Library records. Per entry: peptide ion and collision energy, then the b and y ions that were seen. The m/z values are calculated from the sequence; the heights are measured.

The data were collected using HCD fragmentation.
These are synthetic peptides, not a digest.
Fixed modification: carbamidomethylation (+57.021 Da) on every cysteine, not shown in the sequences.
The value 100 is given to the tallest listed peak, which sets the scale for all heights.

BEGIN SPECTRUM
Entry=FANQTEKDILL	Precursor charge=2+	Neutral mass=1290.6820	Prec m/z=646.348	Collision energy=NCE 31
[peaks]
1160.5946   14 b10+
1144.6208   4 y10+
1073.5837   10 y9+
1047.5105   100 b9+
959.5408   4 y8+
934.4265   88 b8+
831.4822   20 y7+
819.3995   6 b7+
730.4345   6 y6+
691.3046   6 b6+
601.3920   6 y5+
562.2620   8 b5+
524.2589   12 b9++
467.7169   54 b8++
461.2143   12 b4+
333.1557   14 b3+
245.1860   74 y2+
219.1128   36 b2+
132.1019   44 y1+
END SPECTRUM

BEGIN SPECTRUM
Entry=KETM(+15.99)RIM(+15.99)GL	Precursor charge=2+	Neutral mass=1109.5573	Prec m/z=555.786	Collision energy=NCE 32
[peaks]
982.4696   84 y8+
853.4270   100 y7+
775.4131   12 b6+
752.3793   16 y6+
605.3439   12 y5+
490.2386   11 b8++
461.7279   27 b7++
449.2428   4 y4+
427.2172   4 y7++
359.1925   5 b3+
336.1588   18 y3+
258.1448   21 b2+
189.1234   20 y2+
132.1019   9 y1+
END SPECTRUM

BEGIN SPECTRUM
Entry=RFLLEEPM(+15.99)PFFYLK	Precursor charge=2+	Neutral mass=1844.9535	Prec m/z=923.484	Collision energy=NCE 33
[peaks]
1699.8552   8 b13+
1586.7712   13 b12+
1423.7079   23 b11+
1276.6394   19 b10+
1058.5380   8 y8+
1032.5183   100 b8+
885.4828   8 b7+
814.4498   28 y6+
788.4301   100 b6+
712.3575   17 b11++
659.3875   42 b5+
638.8234   23 b10++
570.3286   30 y4+
565.2892   6 b9++
530.3449   15 b4+
516.7628   23 b8++
443.2451   11 b7++
423.2602   51 y3+
417.2609   6 b3+
260.1969   77 y2+
147.1128   72 y1+
END SPECTRUM